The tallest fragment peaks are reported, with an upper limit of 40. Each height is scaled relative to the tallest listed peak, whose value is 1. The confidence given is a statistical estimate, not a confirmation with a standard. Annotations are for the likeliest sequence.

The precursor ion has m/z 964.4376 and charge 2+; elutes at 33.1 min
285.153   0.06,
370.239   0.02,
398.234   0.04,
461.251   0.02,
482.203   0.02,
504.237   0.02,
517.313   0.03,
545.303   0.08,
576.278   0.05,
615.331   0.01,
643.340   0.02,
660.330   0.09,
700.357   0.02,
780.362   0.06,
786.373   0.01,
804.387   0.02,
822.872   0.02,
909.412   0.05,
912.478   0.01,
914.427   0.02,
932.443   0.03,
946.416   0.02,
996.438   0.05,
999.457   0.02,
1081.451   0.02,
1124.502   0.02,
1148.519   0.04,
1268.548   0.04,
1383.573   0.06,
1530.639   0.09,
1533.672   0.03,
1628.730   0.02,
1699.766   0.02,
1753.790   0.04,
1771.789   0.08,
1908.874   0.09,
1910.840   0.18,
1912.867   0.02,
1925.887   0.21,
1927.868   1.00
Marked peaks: 461.251: y(3) +WQK, 576.278: y(4) +D, 780.362: y(6) +GF, 909.412: y(7) +E, 996.438: y(8) +S, 1124.502: y(9) +Q, 1268.548: y(11) +GS, 1383.573: y(12) +D, 1530.639: y(13) +F, 1771.789: y(15) +QI, 285.153: b(3) +GVQ, 398.234: b(4) +I, 545.303: b(5) +F, 660.330: b(6) +D, 804.387: b(8) +GS, 932.443: b(9) +Q, 1148.519: b(11) +SE, 1753.790: y(15)-H2O, 786.373: b(8)-H2O, 914.427: b(9)-H2O, 517.313: a(5), 1927.868: p
Candidates:
1. GVQIFDGSQSEGFDWQK, 99%
Formula: C86H122N22O29 | Share of listed intensity explained: 72% | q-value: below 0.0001 | Order not fixed by the main ion series: G1-V2, G7-S8, G12-F13, W15-K17

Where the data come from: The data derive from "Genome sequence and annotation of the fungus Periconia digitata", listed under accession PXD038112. The sample was sourced from Periconia digitata. Conditions of this sample: strain: Y3 (CNCM I-4278); material: mycelium. Enzyme: trypsin. The mass spectrometer was timsTOF Pro.